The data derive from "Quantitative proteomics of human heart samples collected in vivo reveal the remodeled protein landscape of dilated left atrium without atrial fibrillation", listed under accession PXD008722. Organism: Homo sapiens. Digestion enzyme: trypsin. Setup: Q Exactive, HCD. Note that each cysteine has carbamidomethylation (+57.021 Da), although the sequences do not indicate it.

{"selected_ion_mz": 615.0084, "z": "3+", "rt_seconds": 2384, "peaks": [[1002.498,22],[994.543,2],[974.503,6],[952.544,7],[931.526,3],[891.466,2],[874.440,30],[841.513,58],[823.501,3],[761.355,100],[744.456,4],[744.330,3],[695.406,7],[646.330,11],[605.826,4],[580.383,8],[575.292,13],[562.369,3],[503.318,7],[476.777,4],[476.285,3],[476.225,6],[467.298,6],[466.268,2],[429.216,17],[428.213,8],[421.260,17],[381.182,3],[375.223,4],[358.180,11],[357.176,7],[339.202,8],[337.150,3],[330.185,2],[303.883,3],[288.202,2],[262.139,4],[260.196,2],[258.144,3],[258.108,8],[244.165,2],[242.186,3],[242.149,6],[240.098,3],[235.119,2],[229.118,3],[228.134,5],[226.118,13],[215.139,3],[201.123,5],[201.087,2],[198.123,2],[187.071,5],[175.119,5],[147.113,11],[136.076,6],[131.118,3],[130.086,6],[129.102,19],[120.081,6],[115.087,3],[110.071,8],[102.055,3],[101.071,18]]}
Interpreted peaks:
- 101.071: Q immonium
- 102.055: E immonium
- 129.102: y1-H2O
- 130.086: y1-NH3
- 147.113: y1
- 187.071: int AD
- 198.123: int QP-CO
- 201.123: int EV-CO
- 226.118: int QP
- 229.118: int EV
- 242.149: int LQ
- 242.186: int LK
- 262.139: y2
- 339.202: int LQP
- 357.176: int DLQ
- 375.223: y3
- 381.182: b6(2+)
- 421.260: y7(2+)
- 428.213: int ADLQ
- 467.298: int PQLK
- 476.225: b3
- 476.285: y8-H2O(2+)
- 476.777: y8-NH3(2+)
- 503.318: y4
- 575.292: b4
- 580.383: int PQLKI
- 646.330: b5
- 695.406: int PQLKID
- 744.330: b6-NH3
- 744.456: y6
- 761.355: b6
- 823.501: y7-H2O
- 841.513: y7
- 874.440: b7
- 952.544: y8-NH3
- 974.503: a8
- 1002.498: b8
Rank 1: RW[+3.9949]EVADLQPQLKIDK (confidence 85%); alternatively something unlisted (confidence 15%)
Modified residues: oxidation to kynurenine on W2 | Calculated mass: 1841.9999 Da | Bond coverage: 11 of 14 | Protein: Cytochrome b-c1 complex subunit 2, mitochondrial (UQCRC2, P22695) | Position in protein: 148-162 | Order not fixed by the main ion series: R1-E3, Q10-L11